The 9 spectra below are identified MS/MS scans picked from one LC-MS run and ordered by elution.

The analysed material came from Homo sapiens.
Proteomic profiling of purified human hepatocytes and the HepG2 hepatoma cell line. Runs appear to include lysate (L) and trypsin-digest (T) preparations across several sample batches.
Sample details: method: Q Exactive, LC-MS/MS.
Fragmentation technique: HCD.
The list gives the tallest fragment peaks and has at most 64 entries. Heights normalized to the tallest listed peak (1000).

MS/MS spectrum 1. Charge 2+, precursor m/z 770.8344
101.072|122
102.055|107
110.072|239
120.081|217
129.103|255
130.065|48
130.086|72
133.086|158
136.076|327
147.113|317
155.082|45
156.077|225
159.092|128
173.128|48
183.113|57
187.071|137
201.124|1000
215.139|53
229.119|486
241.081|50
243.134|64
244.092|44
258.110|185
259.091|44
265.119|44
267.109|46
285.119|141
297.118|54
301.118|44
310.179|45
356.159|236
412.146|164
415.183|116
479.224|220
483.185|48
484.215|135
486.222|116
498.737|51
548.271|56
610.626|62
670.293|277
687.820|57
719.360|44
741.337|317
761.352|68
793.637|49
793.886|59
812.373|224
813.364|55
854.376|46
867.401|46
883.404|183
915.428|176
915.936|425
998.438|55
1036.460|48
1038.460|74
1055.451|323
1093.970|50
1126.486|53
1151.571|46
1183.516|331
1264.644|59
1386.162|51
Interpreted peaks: 156.077 -> y1 +H | 285.119 -> y2 +E | 356.159 -> y3 +A | 484.215 -> y4 +Q | 670.293 -> y5 +W | 741.337 -> y6 +A | 812.373 -> y7 +A | 883.404 -> y8 +A | 998.438 -> y9 +D | 1055.451 -> y10 +G | 1126.486 -> y11 +A | 1183.516 -> y12 +G | 229.119 -> b2 +DL | 415.183 -> b4 +EG | 486.222 -> b5 +A | 267.109 -> y2-H2O | 201.124 -> a2 | 187.071 -> int(EG) | 215.139 -> int(LE-CO) | 243.134 -> int(LE) | 244.092 -> int(AGD) | 258.110 -> int(EGA) | 101.072 -> Imm-Q | 102.055 -> Imm-E | 110.072 -> Imm-H | 159.092 -> Imm-W
ID: DLEGAGDAAAWQAEH
Confidence: almost certain
Other contenders: none
Theoretical neutral mass: 1539.6590 Da; Precursor error: -3.1 ppm; Bond coverage: 13 of 14; Protein: Protein adenylyltransferase SelO, mitochondrial (SELENOO, Q9BVL4); Protein positions: 569-583; Taxon: Homo sapiens; Precursor neutral mass: 1539.654 Da

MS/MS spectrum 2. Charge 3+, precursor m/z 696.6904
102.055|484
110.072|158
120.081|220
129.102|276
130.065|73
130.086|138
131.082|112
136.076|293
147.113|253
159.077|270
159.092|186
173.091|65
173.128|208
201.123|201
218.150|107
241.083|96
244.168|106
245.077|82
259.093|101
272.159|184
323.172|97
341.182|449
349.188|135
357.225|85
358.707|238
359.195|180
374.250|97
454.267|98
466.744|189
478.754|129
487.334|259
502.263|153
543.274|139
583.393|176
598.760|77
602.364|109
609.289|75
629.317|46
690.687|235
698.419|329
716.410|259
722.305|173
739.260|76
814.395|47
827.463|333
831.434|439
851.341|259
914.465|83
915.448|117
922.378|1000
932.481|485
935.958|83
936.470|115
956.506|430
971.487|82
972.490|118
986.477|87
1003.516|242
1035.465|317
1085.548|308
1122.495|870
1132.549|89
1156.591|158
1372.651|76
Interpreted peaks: 147.113 -> y1 +K | 218.150 -> y2 +A | 374.250 -> y3 +R | 487.334 -> y4 +L | 244.168 -> y4++ | 602.364 -> y5 +D | 716.410 -> y6 +N | 358.707 -> y6++ | 831.434 -> y7 +D | 932.481 -> y8 +T | 466.744 -> y8++ | 1003.516 -> y9 +A | 502.263 -> y9++ | 1132.549 -> y10 +E | 201.123 -> b2 +SL | 357.225 -> b3 +R | 583.393 -> b5 +LL | 698.419 -> b6 +D | 827.463 -> b7 +E | 956.506 -> b8 +E | 478.754 -> b8++ | 1085.548 -> b9 +E | 543.274 -> b9++ | 1156.591 -> b10 +A | 629.317 -> b11++ +T | 1372.651 -> b12 +D | 935.958 -> b16++ | 971.487 -> b17++ +A | 129.102 -> y1-H2O | 130.086 -> y1-NH3 | 814.395 -> y7-NH3 | 914.465 -> y8-H2O | 915.448 -> y8-NH3 | 986.477 -> y9-NH3 | 173.128 -> a2 | 690.687 -> prec-H2O+++ | 173.091 -> int(AT) | 241.083 -> int(EE-H2O) | 245.077 -> int(DE) | 259.093 -> int(EE) | 102.055 -> Imm-E
ID: SLRLLDEEEATDNDLRAK
Confidence: almost certain
Other contenders: none
Theoretical neutral mass: 2087.0495 Da; Precursor error: -0.1 ppm; Bond coverage: 15 of 17; Protein: Programmed cell death 6-interacting protein (PDCD6IP, Q8WUM4); Protein positions: 454-471; Taxon: Homo sapiens; Precursor neutral mass: 2087.049 Da

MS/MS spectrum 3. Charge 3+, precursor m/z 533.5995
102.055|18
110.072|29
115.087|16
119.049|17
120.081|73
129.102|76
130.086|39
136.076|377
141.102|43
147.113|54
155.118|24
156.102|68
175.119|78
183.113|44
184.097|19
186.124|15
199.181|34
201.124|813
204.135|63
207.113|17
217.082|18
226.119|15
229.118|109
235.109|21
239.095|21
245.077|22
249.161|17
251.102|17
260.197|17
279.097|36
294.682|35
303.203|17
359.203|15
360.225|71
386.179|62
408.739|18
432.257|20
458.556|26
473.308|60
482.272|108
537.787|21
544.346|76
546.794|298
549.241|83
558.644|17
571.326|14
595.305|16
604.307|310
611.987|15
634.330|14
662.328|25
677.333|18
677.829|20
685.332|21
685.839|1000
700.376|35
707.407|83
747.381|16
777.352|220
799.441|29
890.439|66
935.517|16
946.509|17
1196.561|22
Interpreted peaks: 175.119 -> y1 +R | 432.257 -> y4 +SVA | 294.682 -> y5++ +R | 359.203 -> y6++ +E | 408.739 -> y7++ +V | 482.272 -> y8++ +F | 546.794 -> y9++ +E | 604.307 -> y10++ +D | 685.839 -> y11++ +Y | 229.118 -> b2 +DI | 571.326 -> y5-NH3 | 700.376 -> y6-NH3 | 799.441 -> y7-NH3 | 946.509 -> y8-NH3 | 537.787 -> y9-H2O++ | 595.305 -> y10-H2O++ | 201.124 -> a2 | 217.082 -> int(DE-CO) | 245.077 -> int(DE) | 251.102 -> int(YD-CO) | 279.097 -> int(YD) | 102.055 -> Imm-E | 120.081 -> Imm-F | 136.076 -> Imm-Y
ID: DIYDEFVERSVAR
Confidence: almost certain
Other contenders: none
Theoretical neutral mass: 1597.7736 Da; Precursor error: +1.9 ppm; Bond coverage: 9 of 12; Protein: Aldehyde dehydrogenase, mitochondrial (ALDH2, P05091); Protein positions: 330-342; Taxon: Homo sapiens; Precursor neutral mass: 1597.777 Da

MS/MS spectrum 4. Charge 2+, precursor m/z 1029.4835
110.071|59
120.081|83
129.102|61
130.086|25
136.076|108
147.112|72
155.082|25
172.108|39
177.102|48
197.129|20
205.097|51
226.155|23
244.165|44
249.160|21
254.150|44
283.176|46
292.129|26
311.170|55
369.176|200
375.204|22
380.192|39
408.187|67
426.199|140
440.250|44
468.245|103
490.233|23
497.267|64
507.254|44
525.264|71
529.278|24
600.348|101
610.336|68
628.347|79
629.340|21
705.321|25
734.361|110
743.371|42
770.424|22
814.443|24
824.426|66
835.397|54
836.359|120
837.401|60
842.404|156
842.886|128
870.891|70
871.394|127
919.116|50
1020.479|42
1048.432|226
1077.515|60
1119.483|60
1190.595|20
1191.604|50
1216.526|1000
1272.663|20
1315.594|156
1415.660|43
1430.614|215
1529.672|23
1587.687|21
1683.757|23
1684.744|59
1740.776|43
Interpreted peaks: 490.233 -> y4 | 705.321 -> y6 +NT | 836.359 -> y7 +M | 1048.432 -> y9 +PD | 1119.483 -> y10 +A | 1216.526 -> y11 +P | 1315.594 -> y12 +V | 1430.614 -> y13 +D | 1529.672 -> y14 +V | 1683.757 -> y16 +PG | 1740.776 -> y17 +G | 870.891 -> y17++ | 205.097 -> b2 +GF | 375.204 -> b4 +IG | 529.278 -> b6 +PG | 628.347 -> b7 +V | 743.371 -> b8 +D | 610.336 -> b7-H2O | 824.426 -> b9-H2O | 177.102 -> a2 | 600.348 -> a7 | 1020.479 -> prec-H2O++ | 155.082 -> int(GP) | 197.129 -> int(VP) | 254.150 -> int(PGV) | 311.170 -> int(GPGV) | 369.176 -> int(PGVD) | 468.245 -> int(PGVDV) | 120.081 -> Imm-F | 871.394 -> y17++ M+1
ID: GFIGPGVDVPAPDMNTGERE
Confidence: almost certain
Other contenders: none
Theoretical neutral mass: 2056.9524 Da; Precursor error: +0.0 ppm; Bond coverage: 12 of 19; Protein: Glutamate dehydrogenase 2, mitochondrial (GLUD2, P49448); Protein positions: 213-232; Taxon: Homo sapiens; Precursor neutral mass: 2056.952 Da

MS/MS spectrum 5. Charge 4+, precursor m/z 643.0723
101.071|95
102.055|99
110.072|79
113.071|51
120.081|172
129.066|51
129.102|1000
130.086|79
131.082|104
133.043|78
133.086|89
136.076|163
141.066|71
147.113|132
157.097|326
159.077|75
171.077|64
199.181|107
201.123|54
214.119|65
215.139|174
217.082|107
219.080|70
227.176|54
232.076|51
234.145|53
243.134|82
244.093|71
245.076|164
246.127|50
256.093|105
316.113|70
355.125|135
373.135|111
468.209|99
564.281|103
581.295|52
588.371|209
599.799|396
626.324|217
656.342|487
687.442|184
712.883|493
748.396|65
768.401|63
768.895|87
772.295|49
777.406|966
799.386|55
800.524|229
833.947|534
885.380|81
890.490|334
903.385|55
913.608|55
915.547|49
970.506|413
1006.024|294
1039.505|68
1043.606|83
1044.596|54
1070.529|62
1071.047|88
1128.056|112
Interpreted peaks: 564.281 -> y9++ | 599.799 -> y10++ +A | 656.342 -> y11++ +L | 712.883 -> y12++ +I | 777.406 -> y13++ +E | 833.947 -> y14++ +I | 890.490 -> y15++ +L | 970.506 -> y16++ +C(+57.02) | 1006.024 -> y17++ +A | 1128.056 -> y19++ +DE | 157.097 -> b2 +GV | 214.119 -> b3 +G | 903.385 -> b9 | 768.401 -> y13-H2O++ | 768.895 -> y13-NH3++ | 772.295 -> b8-H2O | 885.380 -> b9-H2O | 129.102 -> a2 | 131.082 -> int(GT-CO) | 141.066 -> int(GT-H2O) | 159.077 -> int(GT) | 199.181 -> int(LI-CO) | 215.139 -> int(IE-CO) | 217.082 -> int(TD) | 227.176 -> int(LI) | 232.076 -> int(AC(+57.02)) | 243.134 -> int(IE) | 244.093 -> int(NE) | 245.076 -> int(DE) | 316.113 -> int(DEA) | 102.055 -> Imm-E | 110.072 -> Imm-H | 133.043 -> Imm-C(cam)
ID: GVGTDEAC(+57.02)LIEILASRSNEHIRE
Confidence: almost certain
Other contenders: none
Theoretical neutral mass: 2568.2602 Da; Precursor error: -0.0 ppm; Bond coverage: 12 of 22; Protein: Annexin A11 (ANXA11, P50995); Protein positions: 287-309; Taxon: Homo sapiens; Precursor neutral mass: 2568.260 Da

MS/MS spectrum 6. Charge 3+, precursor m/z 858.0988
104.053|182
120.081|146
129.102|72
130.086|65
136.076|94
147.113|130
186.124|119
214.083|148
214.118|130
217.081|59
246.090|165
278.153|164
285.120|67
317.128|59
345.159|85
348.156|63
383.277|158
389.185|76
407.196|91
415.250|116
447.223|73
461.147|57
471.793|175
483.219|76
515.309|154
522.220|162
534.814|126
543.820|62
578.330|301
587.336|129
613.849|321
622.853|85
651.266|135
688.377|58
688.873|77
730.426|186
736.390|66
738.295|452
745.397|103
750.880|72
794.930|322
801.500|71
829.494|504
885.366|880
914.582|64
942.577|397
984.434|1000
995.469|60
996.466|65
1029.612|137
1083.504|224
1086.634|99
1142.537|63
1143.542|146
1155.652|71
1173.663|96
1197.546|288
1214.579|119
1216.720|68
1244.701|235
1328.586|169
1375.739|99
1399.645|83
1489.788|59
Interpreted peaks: 147.113 -> y1 +K | 278.153 -> y2 +M | 407.196 -> y3 +E | 522.220 -> y4 +D | 651.266 -> y5 +E | 738.295 -> y6 +S | 885.366 -> y7 +F | 984.434 -> y8 +V | 1083.504 -> y9 +V | 1197.546 -> y10 +N | 1328.586 -> y11 +M | 383.277 -> b3 +LLR | 730.426 -> b6 +PSY | 829.494 -> b7 +V | 415.250 -> b7++ | 942.577 -> b8 +L | 471.793 -> b8++ | 1029.612 -> b9 +S | 515.309 -> b9++ | 1086.634 -> b10 +G | 543.820 -> b10++ | 1173.663 -> b11 +S | 587.336 -> b11++ | 1244.701 -> b12 +A | 622.853 -> b12++ | 1375.739 -> b13 +M | 688.377 -> b13++ | 1489.788 -> b14 +N | 745.397 -> b14++ | 794.930 -> b15++ +V | 129.102 -> y1-H2O | 130.086 -> y1-NH3 | 389.185 -> y3-H2O | 317.128 -> y5-H2O++ | 534.814 -> b10-H2O++ | 1155.652 -> b11-H2O | 578.330 -> b11-H2O++ | 613.849 -> b12-H2O++ | 736.390 -> b14-H2O++ | 801.500 -> a7 | 914.582 -> a8 | 186.124 -> int(NV-CO) | 214.118 -> int(NV) | 217.081 -> int(SE) | 246.090 -> int(MN) | 345.159 -> int(MNV) | 348.156 -> int(PSY) | 447.223 -> int(PSYV) | 104.053 -> Imm-M | 120.081 -> Imm-F | 136.076 -> Imm-Y | 688.873 -> b13++ M+1
ID: LLRPSYVLSGSAMNVVFSEDEMK
Confidence: almost certain
Other contenders: none
Theoretical neutral mass: 2571.2713 Da; Precursor error: +1.3 ppm; Bond coverage: 18 of 22; Protein: Carbamoyl-phosphate synthase [ammonia], mitochondrial (CPS1, P31327); Protein positions: 1127-1149; Taxon: Homo sapiens; Precursor neutral mass: 2571.275 Da

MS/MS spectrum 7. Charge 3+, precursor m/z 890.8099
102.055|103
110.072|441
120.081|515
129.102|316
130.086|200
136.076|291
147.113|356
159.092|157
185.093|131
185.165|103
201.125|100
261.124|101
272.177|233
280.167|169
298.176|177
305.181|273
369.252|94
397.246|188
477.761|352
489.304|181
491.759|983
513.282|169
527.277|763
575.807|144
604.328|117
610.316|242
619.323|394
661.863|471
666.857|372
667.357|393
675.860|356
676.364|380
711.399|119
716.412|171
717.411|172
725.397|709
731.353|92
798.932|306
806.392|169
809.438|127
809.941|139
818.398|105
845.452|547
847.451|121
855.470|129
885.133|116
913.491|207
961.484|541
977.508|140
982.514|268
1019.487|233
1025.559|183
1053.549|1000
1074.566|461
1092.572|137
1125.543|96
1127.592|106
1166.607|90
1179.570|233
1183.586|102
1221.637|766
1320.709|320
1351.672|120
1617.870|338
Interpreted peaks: 147.113 -> y1 +K | 305.181 -> y3 +GT | 489.304 -> y5 +AI | 604.328 -> y6 +D | 717.411 -> y7 +I | 961.484 -> y9 +DE | 1074.566 -> y10 +I | 1221.637 -> y11 +F | 1320.709 -> y12 +V | 1617.870 -> y15 +PSI | 809.438 -> y15++ | 913.491 -> y17++ +HA | 1127.592 -> y21++ | 716.412 -> b6 | 845.452 -> b7 +E | 982.514 -> b8 +H | 491.759 -> b8++ | 1053.549 -> b9 +A | 527.277 -> b9++ | 575.807 -> b10++ +P | 619.323 -> b11++ +S | 675.860 -> b12++ +I | 725.397 -> b13++ +V | 798.932 -> b14++ +F | 855.470 -> b15++ +I | 977.508 -> b17++ +DE | 129.102 -> y1-H2O | 130.086 -> y1-NH3 | 201.125 -> y4-NH3++ | 610.316 -> b11-H2O++ | 666.857 -> b12-H2O++ | 667.357 -> b12-NH3++ | 1025.559 -> a9 | 885.133 -> prec-NH3+++ | 185.093 -> int(PS) | 280.167 -> int(PSI-H2O) | 298.176 -> int(PSI) | 397.246 -> int(PSIV) | 102.055 -> Imm-E | 110.072 -> Imm-H | 120.081 -> Imm-F | 676.364 -> b12++ M+1 | 809.941 -> y15++ M+1
ID: LFRVAEEHAPSIVFIDEIDAIGTK
Confidence: almost certain
Other contenders: none
Theoretical neutral mass: 2669.4065 Da; Precursor error: +0.5 ppm; Bond coverage: 16 of 23; Protein: 26S proteasome regulatory subunit 4 (PSMC1, P62191); Protein positions: 270-293; Taxon: Homo sapiens; Precursor neutral mass: 2669.408 Da

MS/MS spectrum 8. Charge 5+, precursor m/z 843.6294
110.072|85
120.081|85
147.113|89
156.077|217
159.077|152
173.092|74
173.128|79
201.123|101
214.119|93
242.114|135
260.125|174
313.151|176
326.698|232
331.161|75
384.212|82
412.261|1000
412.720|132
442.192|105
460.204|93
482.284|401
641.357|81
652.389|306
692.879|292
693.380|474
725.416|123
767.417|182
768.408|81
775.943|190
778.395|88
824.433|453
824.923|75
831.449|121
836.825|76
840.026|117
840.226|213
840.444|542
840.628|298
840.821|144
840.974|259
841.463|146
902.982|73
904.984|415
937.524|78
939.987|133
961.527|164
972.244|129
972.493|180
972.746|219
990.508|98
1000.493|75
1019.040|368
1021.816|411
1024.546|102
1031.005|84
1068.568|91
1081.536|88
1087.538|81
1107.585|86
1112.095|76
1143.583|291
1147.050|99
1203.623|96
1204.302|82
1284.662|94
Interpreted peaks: 156.077 -> y1 +H | 482.284 -> y4 +ARV | 652.389 -> y6 +GI | 326.698 -> y6++ | 767.417 -> y7 +D | 384.212 -> y7++ | 824.433 -> y8 +G | 412.720 -> y8++ | 937.524 -> y9 +I | 1024.546 -> y10 +S | 725.416 -> y14++ | 775.943 -> y15++ +T | 904.984 -> y17++ +EE | 961.527 -> y18++ +L | 641.357 -> y18+++ | 1019.040 -> y19++ +D | 1068.568 -> y20++ +V | 1112.095 -> y21++ +S | 1107.585 -> y31+++ | 159.077 -> b2 +TG | 260.125 -> b3 +T | 331.161 -> b4 +A | 460.204 -> b5 +E | 1147.050 -> b22++ | 242.114 -> b3-H2O | 313.151 -> b4-H2O | 442.192 -> b5-H2O | 840.026 -> prec-H2O^5 | 840.226 -> prec-NH3^5 | 173.092 -> int(TA) | 173.128 -> int(SI-CO) | 201.123 -> int(SI) | 110.072 -> Imm-H
ID: TGTAEM(+15.99)SSILEERILGADTSVDLEETGRVLSIGDGIARVH
Confidence: highly likely
Other contenders: none
Theoretical neutral mass: 4213.1172 Da; Precursor error: -1.6 ppm; Bond coverage: 19 of 39; Protein: ATP synthase F(1) complex subunit alpha, mitochondrial (ATP5F1A, P25705); Protein positions: 46-85; Taxon: Homo sapiens; Precursor neutral mass: 4213.111 Da

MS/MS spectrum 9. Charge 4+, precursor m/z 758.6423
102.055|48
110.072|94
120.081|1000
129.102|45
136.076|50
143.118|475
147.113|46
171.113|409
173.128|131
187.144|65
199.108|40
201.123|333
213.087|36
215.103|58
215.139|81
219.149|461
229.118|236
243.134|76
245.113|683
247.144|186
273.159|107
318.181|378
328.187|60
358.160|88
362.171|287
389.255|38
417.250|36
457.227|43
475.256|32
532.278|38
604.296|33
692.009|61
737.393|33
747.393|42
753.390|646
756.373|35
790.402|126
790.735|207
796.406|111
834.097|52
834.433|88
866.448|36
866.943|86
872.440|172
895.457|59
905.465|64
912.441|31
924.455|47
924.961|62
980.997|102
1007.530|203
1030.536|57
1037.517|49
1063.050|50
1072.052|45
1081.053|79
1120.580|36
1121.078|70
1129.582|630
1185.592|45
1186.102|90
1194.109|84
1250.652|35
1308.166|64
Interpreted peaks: 245.113 -> y2 +PE | 866.943 -> y14++ | 924.455 -> y15++ +D | 980.997 -> y16++ +I | 1030.536 -> y17++ +V | 1081.053 -> y18++ +T | 1129.582 -> y19++ +P | 753.390 -> y19+++ | 1194.109 -> y20++ +E | 796.406 -> y20+++ | 1250.652 -> y21++ +L | 834.097 -> y21+++ | 1308.166 -> y22++ +D | 872.440 -> y22+++ | 905.465 -> y23+++ +V | 171.113 -> b2 +AV | 318.181 -> b3 +F | 417.250 -> b4 +V | 532.278 -> b5 +D | 1072.052 -> y18-H2O++ | 1120.580 -> y19-H2O++ | 1121.078 -> y19-NH3++ | 1185.592 -> y20-NH3++ | 143.118 -> a2 | 389.255 -> a4 | 173.128 -> int(TV-CO) | 199.108 -> int(PT) | 201.123 -> int(TV) | 215.103 -> int(VD) | 215.139 -> int(LE-CO) | 219.149 -> int(VF-CO) | 229.118 -> int(DL) | 243.134 -> int(LE) | 247.144 -> int(VF) | 328.187 -> int(VDL) | 358.160 -> int(DLE) | 362.171 -> int(FVD) | 457.227 -> int(VDLE) | 475.256 -> int(FVDL) | 102.055 -> Imm-E | 110.072 -> Imm-H | 120.081 -> Imm-F | 136.076 -> Imm-Y | 834.433 -> y21+++ M+1 | 924.961 -> y15++ M+1 | 1186.102 -> y20-NH3++ M+1
ID: AVFVDLEPTVIDEVRTGTYRQLFHPE
Confidence: highly likely
Other contenders: none
Theoretical neutral mass: 3030.5451 Da; Precursor error: -1.6 ppm; Bond coverage: 12 of 25; Precursor neutral mass: 3030.540 Da